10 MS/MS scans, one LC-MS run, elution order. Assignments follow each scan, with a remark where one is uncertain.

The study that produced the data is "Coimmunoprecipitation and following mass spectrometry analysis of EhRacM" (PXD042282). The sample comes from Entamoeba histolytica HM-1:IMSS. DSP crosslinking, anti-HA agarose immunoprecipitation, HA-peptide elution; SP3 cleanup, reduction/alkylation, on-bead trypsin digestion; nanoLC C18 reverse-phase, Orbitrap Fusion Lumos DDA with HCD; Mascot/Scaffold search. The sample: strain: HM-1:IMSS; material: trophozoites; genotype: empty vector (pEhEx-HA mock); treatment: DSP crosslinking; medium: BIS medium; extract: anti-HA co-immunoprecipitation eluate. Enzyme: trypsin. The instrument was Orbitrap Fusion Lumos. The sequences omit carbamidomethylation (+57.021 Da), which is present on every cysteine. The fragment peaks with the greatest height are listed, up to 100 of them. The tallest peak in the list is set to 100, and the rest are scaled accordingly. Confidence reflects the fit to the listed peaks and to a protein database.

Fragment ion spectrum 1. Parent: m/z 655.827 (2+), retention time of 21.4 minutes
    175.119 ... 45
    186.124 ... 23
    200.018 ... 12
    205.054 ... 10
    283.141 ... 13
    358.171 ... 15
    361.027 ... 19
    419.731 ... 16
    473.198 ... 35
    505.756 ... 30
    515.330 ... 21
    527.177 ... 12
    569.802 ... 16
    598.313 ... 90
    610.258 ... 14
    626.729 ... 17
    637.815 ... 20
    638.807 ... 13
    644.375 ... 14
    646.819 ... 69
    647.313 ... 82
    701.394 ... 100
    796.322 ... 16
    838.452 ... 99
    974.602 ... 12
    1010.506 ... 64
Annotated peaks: no assignments
Possible identities: unassigned

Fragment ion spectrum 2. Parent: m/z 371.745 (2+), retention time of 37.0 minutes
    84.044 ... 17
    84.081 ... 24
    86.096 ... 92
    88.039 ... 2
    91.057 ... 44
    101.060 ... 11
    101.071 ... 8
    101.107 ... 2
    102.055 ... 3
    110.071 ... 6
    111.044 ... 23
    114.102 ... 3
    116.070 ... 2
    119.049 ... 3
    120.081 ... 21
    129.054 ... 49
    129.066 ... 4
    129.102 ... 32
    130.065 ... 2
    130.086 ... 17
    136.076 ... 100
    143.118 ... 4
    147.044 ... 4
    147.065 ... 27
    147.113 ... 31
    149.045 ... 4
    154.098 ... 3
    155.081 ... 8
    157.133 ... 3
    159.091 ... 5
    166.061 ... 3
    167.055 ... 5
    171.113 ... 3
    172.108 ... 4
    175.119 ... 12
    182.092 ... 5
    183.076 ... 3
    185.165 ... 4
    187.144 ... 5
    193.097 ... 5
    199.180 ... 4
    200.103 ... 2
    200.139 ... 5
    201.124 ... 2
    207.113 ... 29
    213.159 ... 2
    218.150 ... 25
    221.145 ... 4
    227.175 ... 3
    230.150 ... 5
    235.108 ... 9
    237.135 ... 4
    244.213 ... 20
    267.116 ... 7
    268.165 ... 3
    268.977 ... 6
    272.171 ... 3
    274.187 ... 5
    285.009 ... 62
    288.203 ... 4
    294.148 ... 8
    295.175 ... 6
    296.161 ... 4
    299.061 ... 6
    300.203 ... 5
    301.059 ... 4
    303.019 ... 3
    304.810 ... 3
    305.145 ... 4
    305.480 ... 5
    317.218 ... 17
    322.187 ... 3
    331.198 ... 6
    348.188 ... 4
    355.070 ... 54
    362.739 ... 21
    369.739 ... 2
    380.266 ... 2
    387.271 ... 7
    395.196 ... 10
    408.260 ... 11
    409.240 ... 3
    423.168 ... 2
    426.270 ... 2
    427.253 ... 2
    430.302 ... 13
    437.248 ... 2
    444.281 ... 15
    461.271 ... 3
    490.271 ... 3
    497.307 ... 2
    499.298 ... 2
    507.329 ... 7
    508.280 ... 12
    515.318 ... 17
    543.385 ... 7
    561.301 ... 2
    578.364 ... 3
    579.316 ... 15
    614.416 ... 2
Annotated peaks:
y1+ +K	147.113
y2+ +A	218.150
y3+ +V	317.218
y4+ +L	430.302
y5+ +L	543.385
b2+ +QA	200.103
b4+ +LL	426.270
y1-H2O+	129.102
y1-NH3+	130.086
y2-H2O+	200.139
y2-NH3+	201.124
b2-H2O+	182.092
b2-NH3+	183.076
b3-H2O+	295.175
b3-NH3+	296.161
b4-H2O+	408.260
b4-NH3+	409.240
b5-H2O+	507.329
b6-H2O+	578.364
a1+	101.071
a2+	172.108
p-H2O++	362.739
imm Q-NH3	84.044
imm K-NH3	84.081
imm L/I	86.096
imm K	101.107
Possible identities:
1. QALLVAK, probability 95%
Calculated monoisotopic mass: 741.4749 Da
Cleavages seen: 5 of 6
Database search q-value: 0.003
Residues the ladder does not order: Q1-A2

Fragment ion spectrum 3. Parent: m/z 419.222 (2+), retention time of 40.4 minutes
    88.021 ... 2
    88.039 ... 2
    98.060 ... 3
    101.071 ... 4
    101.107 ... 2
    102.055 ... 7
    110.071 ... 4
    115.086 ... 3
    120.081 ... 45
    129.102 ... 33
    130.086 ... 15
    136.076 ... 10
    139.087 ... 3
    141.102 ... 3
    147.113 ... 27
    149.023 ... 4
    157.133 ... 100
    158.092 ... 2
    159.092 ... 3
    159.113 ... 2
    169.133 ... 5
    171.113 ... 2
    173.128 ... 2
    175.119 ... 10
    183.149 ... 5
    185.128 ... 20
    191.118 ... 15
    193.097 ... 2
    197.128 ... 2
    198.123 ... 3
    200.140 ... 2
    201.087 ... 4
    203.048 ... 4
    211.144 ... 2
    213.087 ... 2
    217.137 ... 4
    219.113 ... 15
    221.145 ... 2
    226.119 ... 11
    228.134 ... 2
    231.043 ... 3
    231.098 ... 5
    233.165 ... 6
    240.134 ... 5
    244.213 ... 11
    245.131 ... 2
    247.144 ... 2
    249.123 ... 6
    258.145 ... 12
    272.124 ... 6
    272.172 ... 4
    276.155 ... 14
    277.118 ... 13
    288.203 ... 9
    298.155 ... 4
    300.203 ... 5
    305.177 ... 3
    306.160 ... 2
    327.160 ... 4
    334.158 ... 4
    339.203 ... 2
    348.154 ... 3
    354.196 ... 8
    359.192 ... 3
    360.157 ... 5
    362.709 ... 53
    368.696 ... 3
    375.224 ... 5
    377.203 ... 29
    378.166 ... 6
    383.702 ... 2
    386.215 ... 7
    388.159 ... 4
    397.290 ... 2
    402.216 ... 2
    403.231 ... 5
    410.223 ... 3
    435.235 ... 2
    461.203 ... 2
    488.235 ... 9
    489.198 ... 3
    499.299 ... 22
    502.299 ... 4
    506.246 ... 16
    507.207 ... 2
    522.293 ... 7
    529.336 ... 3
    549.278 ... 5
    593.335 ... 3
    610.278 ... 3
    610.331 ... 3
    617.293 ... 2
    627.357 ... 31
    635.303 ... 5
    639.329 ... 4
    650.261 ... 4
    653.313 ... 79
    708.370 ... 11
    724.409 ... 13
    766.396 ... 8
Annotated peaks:
y1+ +K	147.113
y2+ +E	276.155
y3+ +T	377.203
y4+ +E	506.246
y5+ +F	653.313
y5++	327.160
y6+ +L	766.396
y6++	383.702
b2+ +AL	185.128
y1-H2O+	129.102
y1-NH3+	130.086
y2-H2O+	258.145
y3-H2O+	359.192
y4-H2O+	488.235
y5-H2O+	635.303
a2+	157.133
internal-ET-H2O	213.087
internal-ET	231.098
internal-FE-CO	249.123
internal-FE	277.118
internal-FET-H2O	360.157
internal-FET	378.166
internal-FETE	507.207
imm K	101.107
imm E	102.055
imm F	120.081
Possible identities:
1. ALFETEK, probability 98%
Calculated monoisotopic mass: 836.4280 Da
Cleavages seen: 6 of 6
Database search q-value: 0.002
Residues the ladder does not order: none
Likely also present: LPQINPR [z=2] - y1+ 175.119, b2+ 211.144, y2+ 272.172, b3+ 339.203, y3+ 386.215, y4+ 499.299, y5+ 627.357, y6+ 724.409

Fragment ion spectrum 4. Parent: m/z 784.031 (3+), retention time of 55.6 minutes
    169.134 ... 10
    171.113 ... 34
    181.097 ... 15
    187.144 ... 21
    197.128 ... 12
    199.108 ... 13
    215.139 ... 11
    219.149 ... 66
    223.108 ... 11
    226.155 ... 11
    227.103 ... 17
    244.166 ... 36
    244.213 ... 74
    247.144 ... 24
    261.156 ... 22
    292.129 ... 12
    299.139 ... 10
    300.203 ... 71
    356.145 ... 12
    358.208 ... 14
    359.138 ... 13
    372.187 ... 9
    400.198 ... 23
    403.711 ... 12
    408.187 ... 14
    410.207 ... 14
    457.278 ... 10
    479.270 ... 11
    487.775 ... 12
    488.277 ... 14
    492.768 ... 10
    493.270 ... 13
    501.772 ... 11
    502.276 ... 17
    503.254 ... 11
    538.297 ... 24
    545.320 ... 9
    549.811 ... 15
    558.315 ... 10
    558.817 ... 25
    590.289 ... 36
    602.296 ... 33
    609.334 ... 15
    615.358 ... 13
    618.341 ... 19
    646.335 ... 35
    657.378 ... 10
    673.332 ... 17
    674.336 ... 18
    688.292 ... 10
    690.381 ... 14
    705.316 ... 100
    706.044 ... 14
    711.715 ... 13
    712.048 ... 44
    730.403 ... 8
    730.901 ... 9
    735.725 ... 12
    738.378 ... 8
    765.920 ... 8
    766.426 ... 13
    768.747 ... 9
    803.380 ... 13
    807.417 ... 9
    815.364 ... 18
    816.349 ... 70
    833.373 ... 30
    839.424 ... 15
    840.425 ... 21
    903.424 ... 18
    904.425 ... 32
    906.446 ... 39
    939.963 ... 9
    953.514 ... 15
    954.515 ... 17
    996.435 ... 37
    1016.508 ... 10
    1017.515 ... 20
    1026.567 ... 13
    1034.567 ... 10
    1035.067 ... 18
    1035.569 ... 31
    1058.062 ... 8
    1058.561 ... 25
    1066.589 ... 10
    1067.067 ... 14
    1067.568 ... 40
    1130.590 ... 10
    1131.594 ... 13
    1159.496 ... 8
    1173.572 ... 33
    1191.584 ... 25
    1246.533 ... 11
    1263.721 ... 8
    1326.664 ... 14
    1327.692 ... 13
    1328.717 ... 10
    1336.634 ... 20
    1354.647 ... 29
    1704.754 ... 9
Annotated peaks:
y2+ +NK	261.156
y4+ +NQ	503.254
y5+ +S	590.289
b2+ +FV	247.144
b3+ +Y	410.207
b5+ +VH	646.335
b7+ +PY	906.446
b10+ +PTS	1191.584
b11+ +Y	1354.647
y3-NH3+	372.187
y7-NH3+	815.364
y7-NH3++	408.187
b10-H2O+	1173.572
b11-H2O+	1336.634
a2+	219.149
a5+	618.341
internal-YVH	400.198
Possible identities:
1. FVYVHPYPTSYYQNSNQNK with an M+1 precursor, probability 90%
Calculated monoisotopic mass: 2348.0862 Da
Cleavages seen: 9 of 18
Residues the ladder does not order: F1-V2, V4-H5, P6-Y7, P8-S10, Y12-N14, N16-Q17, N18-K19

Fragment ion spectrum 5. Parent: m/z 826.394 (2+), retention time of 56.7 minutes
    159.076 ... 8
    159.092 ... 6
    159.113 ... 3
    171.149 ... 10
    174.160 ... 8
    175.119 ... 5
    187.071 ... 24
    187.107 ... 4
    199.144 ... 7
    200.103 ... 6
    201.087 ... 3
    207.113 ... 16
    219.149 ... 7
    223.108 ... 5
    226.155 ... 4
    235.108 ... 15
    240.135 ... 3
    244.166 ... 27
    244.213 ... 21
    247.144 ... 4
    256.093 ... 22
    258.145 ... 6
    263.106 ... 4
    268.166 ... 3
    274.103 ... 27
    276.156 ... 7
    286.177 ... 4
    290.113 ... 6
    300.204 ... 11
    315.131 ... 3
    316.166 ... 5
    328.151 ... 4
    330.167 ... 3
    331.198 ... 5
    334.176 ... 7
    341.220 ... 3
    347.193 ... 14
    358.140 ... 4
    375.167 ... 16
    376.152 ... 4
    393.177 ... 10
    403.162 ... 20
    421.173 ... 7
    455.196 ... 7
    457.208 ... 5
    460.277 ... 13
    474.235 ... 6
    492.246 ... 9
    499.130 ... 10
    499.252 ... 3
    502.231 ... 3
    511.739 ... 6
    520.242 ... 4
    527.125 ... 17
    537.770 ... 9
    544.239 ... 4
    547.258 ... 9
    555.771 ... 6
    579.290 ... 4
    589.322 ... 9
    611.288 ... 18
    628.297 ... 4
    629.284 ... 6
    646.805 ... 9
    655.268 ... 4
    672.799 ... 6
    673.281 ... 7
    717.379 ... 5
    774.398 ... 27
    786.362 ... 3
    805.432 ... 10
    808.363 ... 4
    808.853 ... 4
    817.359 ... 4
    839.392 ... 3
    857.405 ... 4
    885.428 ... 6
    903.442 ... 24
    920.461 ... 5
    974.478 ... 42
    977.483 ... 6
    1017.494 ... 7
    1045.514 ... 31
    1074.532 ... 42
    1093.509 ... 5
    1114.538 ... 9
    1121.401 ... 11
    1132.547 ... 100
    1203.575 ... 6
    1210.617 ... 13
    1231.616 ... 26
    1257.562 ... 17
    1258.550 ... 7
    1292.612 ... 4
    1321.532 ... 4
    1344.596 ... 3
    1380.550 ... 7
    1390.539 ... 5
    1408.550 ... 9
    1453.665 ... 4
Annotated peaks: no assignments
Possible identities: unassigned
A peptide near this m/z would explain some peaks: SVEM[Oxidation]HHTALAQAIPGDNVGFNVR [z=3] - y1+ 175.119, b2+ 187.107, y7+ 805.432, y8+ 920.461, y9+ 977.483, y10+ 1074.532, b10+ 1093.509, b12+ 1292.612

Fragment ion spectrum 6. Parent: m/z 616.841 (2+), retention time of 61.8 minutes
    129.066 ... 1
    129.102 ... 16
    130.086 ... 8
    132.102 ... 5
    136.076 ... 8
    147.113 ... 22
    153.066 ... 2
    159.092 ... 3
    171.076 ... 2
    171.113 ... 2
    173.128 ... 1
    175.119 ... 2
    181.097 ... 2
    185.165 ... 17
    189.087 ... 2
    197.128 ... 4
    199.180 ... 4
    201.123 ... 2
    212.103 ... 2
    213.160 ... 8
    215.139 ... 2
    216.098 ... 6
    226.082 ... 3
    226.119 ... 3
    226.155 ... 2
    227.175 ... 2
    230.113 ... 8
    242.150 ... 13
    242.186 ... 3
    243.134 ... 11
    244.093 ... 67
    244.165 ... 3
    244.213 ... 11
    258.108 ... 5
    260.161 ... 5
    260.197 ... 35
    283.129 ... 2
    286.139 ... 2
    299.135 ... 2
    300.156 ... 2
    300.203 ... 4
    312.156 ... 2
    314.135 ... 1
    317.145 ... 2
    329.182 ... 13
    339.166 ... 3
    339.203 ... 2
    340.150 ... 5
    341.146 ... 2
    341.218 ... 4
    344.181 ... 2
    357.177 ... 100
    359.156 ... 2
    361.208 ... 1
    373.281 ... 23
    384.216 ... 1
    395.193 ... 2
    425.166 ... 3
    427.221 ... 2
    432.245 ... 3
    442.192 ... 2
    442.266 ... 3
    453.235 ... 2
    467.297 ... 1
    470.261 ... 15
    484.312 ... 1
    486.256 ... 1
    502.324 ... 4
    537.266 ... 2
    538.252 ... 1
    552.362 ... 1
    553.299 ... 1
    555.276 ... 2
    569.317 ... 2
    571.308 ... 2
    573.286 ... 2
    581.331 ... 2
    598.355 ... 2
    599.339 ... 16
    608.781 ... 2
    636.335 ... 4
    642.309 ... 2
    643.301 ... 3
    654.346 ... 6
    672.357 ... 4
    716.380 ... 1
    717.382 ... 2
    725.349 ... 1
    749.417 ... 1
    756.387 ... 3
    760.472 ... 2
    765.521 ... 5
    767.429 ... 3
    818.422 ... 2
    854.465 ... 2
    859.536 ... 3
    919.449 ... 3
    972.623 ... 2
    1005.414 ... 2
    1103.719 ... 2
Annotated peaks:
y1+ +L	132.102
y2+ +Q	260.161
y3+ +T	361.208
b2+ +VI	213.160
b3+ +Q	341.218
b4+ +E	470.261
b5+ +T	571.308
b6+ +T	672.357
y2-H2O+	242.150
y2-NH3+	243.134
y3-NH3+	344.181
b4-NH3+	453.235
b5-H2O+	553.299
b6-H2O+	654.346
b7-H2O+	767.429
b8-H2O+	854.465
a2+	185.165
a4+	442.266
Possible identities:
1. VIQETTLSTQL, probability 99%
Calculated monoisotopic mass: 1231.6660 Da
Cleavages seen: 8 of 10
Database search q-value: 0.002
Residues the ladder does not order: V1-I2, L7-S8
Likely also present: EREDLIYITDVAPTSK [z=3] - y1+ 147.113, y4+ 432.245, b5+ 643.301, y7+ 717.382, b6+ 756.387, y8+ 818.422, b7+ 919.449

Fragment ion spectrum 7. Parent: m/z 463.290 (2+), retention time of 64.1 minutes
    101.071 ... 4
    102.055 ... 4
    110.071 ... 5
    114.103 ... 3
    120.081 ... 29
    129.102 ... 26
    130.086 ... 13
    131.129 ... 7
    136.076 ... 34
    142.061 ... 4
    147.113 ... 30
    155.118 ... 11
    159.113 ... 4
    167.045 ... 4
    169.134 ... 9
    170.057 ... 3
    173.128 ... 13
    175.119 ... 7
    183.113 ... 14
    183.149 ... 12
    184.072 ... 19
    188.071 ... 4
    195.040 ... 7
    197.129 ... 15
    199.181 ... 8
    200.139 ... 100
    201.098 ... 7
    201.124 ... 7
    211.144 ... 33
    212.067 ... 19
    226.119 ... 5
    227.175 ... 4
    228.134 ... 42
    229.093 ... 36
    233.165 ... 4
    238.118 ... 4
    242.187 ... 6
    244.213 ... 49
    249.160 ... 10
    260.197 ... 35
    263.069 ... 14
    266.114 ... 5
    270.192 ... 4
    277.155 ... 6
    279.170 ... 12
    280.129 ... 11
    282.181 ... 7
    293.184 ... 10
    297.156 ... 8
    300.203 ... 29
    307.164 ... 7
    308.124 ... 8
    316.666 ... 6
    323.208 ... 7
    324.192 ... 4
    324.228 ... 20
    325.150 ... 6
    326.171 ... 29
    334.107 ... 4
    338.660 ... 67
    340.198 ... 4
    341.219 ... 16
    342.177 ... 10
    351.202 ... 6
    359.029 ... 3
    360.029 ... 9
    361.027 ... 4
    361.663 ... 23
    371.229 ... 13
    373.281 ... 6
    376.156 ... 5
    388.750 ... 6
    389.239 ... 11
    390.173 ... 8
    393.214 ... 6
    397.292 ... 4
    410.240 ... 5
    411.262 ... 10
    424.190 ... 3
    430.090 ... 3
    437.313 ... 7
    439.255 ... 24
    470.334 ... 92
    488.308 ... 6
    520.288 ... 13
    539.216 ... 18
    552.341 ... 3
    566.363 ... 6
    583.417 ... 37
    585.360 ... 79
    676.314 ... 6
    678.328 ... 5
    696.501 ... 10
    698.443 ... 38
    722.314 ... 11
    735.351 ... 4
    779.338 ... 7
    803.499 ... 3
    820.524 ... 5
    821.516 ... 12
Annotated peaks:
y1+ +K	147.113
y2+ +L	260.197
y3+ +E	389.239
y4+ +V	488.308
y5+ +P	585.360
y5++	293.184
y6+ +L	698.443
b2+ +NL	228.134
b3+ +L	341.219
y1-H2O+	129.102
y1-NH3+	130.086
y2-H2O+	242.187
y3-H2O+	371.229
b3-H2O+	323.208
b3-NH3+	324.192
a2+	200.139
internal-LLP	324.228
internal-PVE	326.171
internal-LPVE	439.255
imm E	102.055
Possible identities:
1. NLLPVELK, probability 95%
Calculated monoisotopic mass: 924.5644 Da
Cleavages seen: 6 of 7
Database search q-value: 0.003
Residues the ladder does not order: N1-L2

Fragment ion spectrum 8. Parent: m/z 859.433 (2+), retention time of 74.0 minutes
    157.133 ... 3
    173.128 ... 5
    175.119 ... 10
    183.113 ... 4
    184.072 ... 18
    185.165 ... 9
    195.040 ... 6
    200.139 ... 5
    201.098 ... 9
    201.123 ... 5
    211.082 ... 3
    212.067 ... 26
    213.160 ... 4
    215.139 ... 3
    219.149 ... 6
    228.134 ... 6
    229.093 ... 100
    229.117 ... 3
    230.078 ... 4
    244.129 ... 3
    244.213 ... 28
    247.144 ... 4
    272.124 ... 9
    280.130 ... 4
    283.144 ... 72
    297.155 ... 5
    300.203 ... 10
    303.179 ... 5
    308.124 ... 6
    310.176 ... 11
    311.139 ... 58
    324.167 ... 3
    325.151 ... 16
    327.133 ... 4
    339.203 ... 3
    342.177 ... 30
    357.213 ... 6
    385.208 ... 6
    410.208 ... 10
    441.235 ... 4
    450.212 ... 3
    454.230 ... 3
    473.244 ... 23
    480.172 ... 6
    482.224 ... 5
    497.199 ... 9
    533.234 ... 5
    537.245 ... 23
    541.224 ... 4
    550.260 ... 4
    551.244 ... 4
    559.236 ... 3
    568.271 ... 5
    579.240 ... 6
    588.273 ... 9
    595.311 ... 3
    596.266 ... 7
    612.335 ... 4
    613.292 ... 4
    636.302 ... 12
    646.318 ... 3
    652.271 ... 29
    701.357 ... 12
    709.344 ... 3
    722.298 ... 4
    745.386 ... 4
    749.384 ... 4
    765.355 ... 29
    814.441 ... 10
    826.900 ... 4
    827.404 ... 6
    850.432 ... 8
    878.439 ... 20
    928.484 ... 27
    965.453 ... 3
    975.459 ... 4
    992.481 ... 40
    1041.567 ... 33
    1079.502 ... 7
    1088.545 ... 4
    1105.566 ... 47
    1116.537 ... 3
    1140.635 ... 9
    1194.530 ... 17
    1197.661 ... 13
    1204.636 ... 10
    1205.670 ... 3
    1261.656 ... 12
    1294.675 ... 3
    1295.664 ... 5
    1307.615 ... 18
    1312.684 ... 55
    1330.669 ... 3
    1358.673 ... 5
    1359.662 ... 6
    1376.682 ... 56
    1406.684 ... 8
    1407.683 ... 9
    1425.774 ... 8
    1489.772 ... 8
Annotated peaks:
y1+ +R	175.119
y2+ +Q	303.179
y3+ +M[Oxidation]	450.212
y4+ +S	537.245
y5+ +D	652.271
y6+ +L	765.355
y7+ +L	878.439
y8+ +N	992.481
y9+ +L	1105.566
y10+ +V	1204.636
y11+ +G	1261.656
b2+ +NN	229.093
b3+ +L	342.177
y4-CH4SO+	473.244
y5-CH4SO+	588.273
y6-CH4SO+	701.357
y7-CH4SO+	814.441
y8-CH4SO+	928.484
y8-NH3+	975.459
y9-CH4SO+	1041.567
y9-NH3+	1088.545
y10-CH4SO+	1140.635
y11-CH4SO+	1197.661
y12-NH3+	1358.673
b2-H2O+	211.082
b2-NH3+	212.067
b3-H2O+	324.167
b3-NH3+	325.151
a2+	201.098
p-NH3++	850.432
Possible identities:
1. NNLNGVLNLLDSM[Oxidation]QR with an M+1 precursor, probability 90%
Calculated monoisotopic mass: 1715.8625 Da
Cleavages seen: 13 of 14
Residues the ladder does not order: none

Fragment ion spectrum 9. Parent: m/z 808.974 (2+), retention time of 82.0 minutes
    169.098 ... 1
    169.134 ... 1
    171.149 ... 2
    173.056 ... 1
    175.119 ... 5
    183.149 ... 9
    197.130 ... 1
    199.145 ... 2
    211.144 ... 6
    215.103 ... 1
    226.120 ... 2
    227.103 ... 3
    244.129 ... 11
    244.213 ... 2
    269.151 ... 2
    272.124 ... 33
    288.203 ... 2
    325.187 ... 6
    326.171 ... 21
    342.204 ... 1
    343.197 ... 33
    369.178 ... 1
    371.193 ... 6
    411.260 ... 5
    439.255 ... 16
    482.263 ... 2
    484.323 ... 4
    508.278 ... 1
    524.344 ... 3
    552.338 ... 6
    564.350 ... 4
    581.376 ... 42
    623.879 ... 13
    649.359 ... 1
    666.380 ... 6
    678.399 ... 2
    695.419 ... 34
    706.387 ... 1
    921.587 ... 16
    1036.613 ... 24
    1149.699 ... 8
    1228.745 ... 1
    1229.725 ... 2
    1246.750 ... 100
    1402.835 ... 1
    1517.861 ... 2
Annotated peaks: no assignments
Possible identities: none found

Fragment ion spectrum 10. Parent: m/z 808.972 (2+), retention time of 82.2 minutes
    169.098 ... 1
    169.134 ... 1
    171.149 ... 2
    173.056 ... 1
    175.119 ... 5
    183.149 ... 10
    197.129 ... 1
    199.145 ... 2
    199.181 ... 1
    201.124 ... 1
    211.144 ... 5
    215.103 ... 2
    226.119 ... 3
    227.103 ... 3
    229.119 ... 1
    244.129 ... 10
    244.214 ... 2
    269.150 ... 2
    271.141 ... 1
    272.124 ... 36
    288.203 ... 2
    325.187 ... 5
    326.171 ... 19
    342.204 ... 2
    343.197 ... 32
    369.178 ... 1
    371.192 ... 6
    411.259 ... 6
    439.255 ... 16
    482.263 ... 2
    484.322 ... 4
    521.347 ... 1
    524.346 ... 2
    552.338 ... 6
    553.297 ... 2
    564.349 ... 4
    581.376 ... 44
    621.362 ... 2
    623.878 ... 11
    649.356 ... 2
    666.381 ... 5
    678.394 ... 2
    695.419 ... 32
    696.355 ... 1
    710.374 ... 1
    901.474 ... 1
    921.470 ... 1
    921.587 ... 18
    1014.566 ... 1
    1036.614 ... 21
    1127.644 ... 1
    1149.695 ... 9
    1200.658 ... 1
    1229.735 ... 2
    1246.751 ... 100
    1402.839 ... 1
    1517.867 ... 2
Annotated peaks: no assignments
Possible identities: no reliable match